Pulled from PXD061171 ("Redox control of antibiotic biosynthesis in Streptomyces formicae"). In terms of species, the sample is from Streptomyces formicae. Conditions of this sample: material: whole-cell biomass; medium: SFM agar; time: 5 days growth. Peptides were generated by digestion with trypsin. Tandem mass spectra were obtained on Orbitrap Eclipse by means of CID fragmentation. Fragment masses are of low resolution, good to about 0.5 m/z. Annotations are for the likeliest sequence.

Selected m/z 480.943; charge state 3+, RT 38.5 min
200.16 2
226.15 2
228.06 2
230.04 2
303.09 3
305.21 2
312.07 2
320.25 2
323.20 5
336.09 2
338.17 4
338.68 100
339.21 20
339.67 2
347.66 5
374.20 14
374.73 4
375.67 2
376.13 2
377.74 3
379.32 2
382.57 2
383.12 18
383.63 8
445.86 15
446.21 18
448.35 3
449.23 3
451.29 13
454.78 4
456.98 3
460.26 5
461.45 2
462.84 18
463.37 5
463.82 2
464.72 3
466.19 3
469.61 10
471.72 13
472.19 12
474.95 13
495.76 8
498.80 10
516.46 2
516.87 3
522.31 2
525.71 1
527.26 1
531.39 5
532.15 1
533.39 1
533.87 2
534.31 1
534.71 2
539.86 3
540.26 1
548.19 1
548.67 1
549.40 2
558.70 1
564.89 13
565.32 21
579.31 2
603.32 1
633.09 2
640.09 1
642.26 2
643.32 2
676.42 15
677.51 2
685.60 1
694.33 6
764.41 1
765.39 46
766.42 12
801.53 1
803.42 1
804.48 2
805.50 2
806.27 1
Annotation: y1 at 451.29; y2 at 522.31; y4 at 676.42; y4²⁺ at 338.68; b4 at 694.33; b5 at 765.39; b5²⁺ at 383.12; b7²⁺ at 460.26; y5²⁺ or b5-H2O²⁺ at 374.20; p-H2O³⁺ at 474.95; y4+i at 677.51; b5+i at 766.42
Peptide call: (tmtpro)-M(ox)NGAAPGAK(tmtpro)
Confidence: secure
PTMs: a TMTpro tag on the N-terminus, oxidation on M1 and a TMTpro tag on K9 | Molecular formula: C49[13C]14H107N13[15N]4O18S | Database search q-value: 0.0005